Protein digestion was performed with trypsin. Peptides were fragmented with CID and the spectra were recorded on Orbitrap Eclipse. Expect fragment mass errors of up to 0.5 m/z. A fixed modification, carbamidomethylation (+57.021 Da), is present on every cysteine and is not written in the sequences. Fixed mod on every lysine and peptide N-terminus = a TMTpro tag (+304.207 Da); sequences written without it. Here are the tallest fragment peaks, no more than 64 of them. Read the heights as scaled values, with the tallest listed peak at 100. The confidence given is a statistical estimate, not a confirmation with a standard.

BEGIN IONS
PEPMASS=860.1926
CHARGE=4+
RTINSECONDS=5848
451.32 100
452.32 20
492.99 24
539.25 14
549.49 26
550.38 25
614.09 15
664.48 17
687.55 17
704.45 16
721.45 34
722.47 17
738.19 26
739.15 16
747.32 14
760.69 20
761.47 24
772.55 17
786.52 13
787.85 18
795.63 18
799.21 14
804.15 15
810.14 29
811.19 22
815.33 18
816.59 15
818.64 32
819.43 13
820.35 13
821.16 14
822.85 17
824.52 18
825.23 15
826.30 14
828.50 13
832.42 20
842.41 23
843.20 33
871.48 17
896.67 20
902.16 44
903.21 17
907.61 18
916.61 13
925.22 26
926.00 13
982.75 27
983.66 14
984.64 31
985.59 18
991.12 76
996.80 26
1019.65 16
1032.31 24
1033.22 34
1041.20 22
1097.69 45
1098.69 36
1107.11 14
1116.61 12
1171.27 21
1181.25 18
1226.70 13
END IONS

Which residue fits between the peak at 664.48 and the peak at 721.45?
They sit 56.97 apart, and that matches glycine (G) (residue mass 57.02).

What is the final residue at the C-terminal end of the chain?
K = lysine.

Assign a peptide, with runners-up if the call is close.
PIQEVLIEM[Oxidation]TDGGVDYSFECIGNVK [99%]

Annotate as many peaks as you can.
y1 = 451.32 | y2 = 550.38 | y3 = 664.48 | y4 = 721.45 | y11^2 = 818.64 | y13^2 = 896.67 | y14^2 = 925.22 | y15^2 = 982.75 | y16^2 = 1033.22 | y18^2 = 1171.27 | b4 = 772.55 | b5 = 871.48 | b6 = 984.64 | b7 = 1097.69 | b8 = 1226.70 | b14^2 = 902.16 | b16^2 = 1041.20 | y4-17 = 704.45 | y1 M+1 = 452.32 | y4 M+1 = 722.47 | b6 M+1 = 985.59 | b7 M+1 = 1098.69

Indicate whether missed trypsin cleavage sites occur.
Zero.

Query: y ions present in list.
y1, y2, y3, y4, y11, y13, y14, y15, y16 and y18.